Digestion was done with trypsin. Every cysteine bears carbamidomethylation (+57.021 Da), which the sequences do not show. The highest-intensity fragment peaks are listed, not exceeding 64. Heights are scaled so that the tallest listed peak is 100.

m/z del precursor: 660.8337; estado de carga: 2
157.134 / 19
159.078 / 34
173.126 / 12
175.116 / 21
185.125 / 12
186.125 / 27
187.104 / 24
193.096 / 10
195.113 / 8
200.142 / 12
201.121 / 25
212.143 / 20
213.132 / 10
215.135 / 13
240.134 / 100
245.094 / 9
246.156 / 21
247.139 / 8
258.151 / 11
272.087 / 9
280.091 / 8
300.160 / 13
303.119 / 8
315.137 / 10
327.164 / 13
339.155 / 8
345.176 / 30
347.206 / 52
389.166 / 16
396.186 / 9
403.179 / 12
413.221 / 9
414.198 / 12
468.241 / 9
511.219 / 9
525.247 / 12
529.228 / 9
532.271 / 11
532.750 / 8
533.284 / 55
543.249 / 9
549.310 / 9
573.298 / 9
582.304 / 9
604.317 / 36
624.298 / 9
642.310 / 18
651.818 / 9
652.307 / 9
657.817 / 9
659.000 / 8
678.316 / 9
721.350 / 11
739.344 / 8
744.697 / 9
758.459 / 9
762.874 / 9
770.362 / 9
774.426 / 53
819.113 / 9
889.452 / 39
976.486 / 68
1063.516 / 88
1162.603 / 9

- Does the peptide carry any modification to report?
  No modifications to list.

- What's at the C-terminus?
  R = arginine.

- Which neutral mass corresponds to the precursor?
  1319.653 Da = 2 × (m/z − 1.00728).

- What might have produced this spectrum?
  GTVSSDLGAWTAR
Estimated confidence: high

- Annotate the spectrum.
  m/z 175.116: y1+
m/z 246.156: y2+
m/z 347.206: y3+
m/z 533.284: y4+
m/z 604.317: y5+
m/z 774.426: y7+
m/z 889.452: y8+
m/z 976.486: y9+
m/z 1063.516: y10+
m/z 159.078: b2+
m/z 345.176: b4+
m/z 240.134: b3-H2O+
m/z 327.164: b4-H2O+
m/z 414.198: b5-H2O+
m/z 529.228: b6-H2O+
m/z 642.310: b7-H2O+
m/z 770.362: b9-H2O+
m/z 651.818: p-H2O++
m/z 389.166: internal VSSD
m/z 403.179: internal SSDL

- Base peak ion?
  The peak at m/z 240.134 comes from b3-H2O+, that is, the first 3 residues (GTV), charge 1+ after loss of water.

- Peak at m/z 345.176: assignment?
  Ion: b4+. m/z: 345.176. Corresponds to the first 4 residues (GTVS), charge 1+.

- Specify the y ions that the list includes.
  y1, y2, y3, y4, y5, y7, y8, y9 and y10.